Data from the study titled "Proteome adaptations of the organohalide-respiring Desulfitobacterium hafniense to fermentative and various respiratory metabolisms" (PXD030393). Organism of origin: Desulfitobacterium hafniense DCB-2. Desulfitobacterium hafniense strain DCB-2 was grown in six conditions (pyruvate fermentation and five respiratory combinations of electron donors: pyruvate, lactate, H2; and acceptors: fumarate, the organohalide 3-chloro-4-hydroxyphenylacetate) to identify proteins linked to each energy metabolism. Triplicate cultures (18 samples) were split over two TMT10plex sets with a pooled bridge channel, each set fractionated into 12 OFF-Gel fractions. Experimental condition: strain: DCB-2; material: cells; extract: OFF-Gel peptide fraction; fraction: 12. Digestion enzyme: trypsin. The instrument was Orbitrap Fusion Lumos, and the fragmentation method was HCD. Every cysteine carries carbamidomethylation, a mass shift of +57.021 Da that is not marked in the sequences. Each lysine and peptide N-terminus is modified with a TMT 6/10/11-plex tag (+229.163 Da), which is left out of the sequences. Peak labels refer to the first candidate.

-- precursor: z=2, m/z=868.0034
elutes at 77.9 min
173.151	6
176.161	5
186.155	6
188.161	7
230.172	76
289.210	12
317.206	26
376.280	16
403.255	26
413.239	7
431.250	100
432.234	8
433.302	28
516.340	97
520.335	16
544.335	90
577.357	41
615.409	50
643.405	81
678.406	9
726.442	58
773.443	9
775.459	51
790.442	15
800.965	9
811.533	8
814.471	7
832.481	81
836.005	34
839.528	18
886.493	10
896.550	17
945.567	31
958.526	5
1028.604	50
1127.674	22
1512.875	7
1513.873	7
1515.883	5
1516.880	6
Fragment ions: 376.280 is y1 +K, 433.302 is y2 +G, 520.335 is y3 +S, 577.357 is y4 +G, 678.406 is y5 +T, 775.459 is y6 +P, 832.481 is y7 +G, 945.567 is y8 +L, 317.206 is b1 +S, 431.250 is b2 +N, 544.335 is b3 +I, 643.405 is b4 +V, 790.442 is b5 +M[Oxidation], 814.471 is y7-H2O, 1028.604 is y9-CH4SO, 1127.674 is y10-CH4SO, 413.239 is b2-H2O, 726.442 is b5-CH4SO, 839.528 is b6-CH4SO, 886.493 is b6-NH3, 896.550 is b7-CH4SO, 289.210 is a1, 403.255 is a2, 516.340 is a3, 615.409 is a4, 836.005 is prec-CH4SO 2+, 230.172 is intact tag
Likeliest peptide: SNIVM[Oxidation]LGPTGSGK (99%)
Mods: oxidation on M5
Formula: C69[13C]8H133N17[15N]2O23S
Monoisotopic mass: 1733.9752 Da
Precursor mass error: +9.8 ppm
Bond coverage: 12 of 12
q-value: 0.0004
Protein match: ATP-dependent Clp protease ATP-binding subunit ClpX (clpX, B8FVI0)
Organism: Desulfitobacterium hafniense